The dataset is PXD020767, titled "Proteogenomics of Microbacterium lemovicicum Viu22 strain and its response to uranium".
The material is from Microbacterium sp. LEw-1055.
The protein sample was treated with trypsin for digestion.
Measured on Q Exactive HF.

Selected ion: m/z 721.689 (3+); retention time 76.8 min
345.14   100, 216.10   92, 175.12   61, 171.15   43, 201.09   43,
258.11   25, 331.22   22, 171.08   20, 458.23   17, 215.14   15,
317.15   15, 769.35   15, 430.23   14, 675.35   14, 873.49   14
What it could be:
1. SGAEIVAADFSPGMIAEGERR - highly likely
Modifications: none; Explained intensity: 76%
Peak annotations: 175.12 y1; 201.09 internal AE; 216.10 b3; 258.11 internal GAE; 317.15 a4; 331.22 y2; 345.14 b4; 430.23 a5; 458.23 b5